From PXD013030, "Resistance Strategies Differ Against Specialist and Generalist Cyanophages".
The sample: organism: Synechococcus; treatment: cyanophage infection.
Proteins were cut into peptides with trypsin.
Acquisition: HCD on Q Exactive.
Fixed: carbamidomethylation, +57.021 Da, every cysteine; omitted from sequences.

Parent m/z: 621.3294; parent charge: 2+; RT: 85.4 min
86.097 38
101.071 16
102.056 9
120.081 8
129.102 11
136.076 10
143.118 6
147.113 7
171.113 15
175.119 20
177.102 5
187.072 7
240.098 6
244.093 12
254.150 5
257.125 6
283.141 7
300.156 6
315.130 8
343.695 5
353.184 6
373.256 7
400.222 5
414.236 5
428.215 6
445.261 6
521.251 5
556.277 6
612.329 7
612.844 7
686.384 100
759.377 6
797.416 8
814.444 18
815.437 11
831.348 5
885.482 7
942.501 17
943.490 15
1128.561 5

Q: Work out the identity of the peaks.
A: Imm-L/I (86.097) | Imm-Q (101.071) | a2 (143.118) | b2 (171.113) | y1 (175.119) | internal GQ[Deamidated] (187.072) | internal GQ[Deamidated]G (244.093) | internal GAQ (257.125) | b3 (300.156) | internal GQ[Deamidated]GA (315.130) | y6++ (343.695) | y3 (373.256) | a5 (400.222) | b5 (428.215) | b6 (556.277) | precursor-H2O++ (612.329) | y6 (686.384) | y7-NH3 (797.416) | y7 (814.444) | y8 (885.482) | y9 (942.501) | y11 (1128.561)

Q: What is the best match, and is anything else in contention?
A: LGQ[Deamidated]GAQPTDVVR
Match confidence: confident

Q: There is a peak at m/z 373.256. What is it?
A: You are looking at y3 at m/z 373.256, which corresponds to the last 3 residues (VVR), charge 1+.

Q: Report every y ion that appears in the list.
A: y1, y3, y6, y7, y8, y9 and y11.

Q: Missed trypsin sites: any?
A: No missed cleavages.